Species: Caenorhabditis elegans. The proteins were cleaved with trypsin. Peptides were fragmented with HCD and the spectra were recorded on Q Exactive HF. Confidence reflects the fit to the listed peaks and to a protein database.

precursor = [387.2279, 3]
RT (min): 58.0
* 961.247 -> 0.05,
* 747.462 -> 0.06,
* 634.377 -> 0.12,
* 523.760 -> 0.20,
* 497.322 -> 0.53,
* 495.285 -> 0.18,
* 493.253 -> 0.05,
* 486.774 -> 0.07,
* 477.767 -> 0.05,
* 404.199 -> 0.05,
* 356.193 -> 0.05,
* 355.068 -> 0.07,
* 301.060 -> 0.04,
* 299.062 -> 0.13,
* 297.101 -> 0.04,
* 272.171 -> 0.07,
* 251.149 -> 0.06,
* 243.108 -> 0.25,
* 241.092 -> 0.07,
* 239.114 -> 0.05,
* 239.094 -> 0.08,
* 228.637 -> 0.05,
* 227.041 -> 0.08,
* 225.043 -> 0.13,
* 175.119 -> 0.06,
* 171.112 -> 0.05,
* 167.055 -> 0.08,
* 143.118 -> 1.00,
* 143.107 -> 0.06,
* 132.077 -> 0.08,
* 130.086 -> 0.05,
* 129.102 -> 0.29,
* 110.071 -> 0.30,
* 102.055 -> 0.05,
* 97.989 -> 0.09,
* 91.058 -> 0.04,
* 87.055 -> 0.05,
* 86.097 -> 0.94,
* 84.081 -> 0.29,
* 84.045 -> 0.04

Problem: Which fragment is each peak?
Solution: 175.119 [y1]; 272.171 [y2]; 497.322 [y4]; 634.377 [y5]; 747.462 [y6]; 495.285 [y8 2+]; 171.112 [b2]; 486.774 [y8-NH3 2+]; 143.118 [a2]; 243.108 [int(NQ)]; 251.149 [int(LH)]; 356.193 [int(INQ)]; 493.253 [int(NQLH)]; 84.045 [imm Q-NH3]; 84.081 [imm K-NH3]; 86.097 [imm L/I]; 87.055 [imm N]; 110.071 [imm H]

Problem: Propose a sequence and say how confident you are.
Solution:
#1 GINQLHPKPR, almost certain, 99%

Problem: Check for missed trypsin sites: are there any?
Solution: None were missed.

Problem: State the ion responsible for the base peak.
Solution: m/z 143.118 is due to a2, that is, the first 2 residues (GI), charge 1+, minus CO.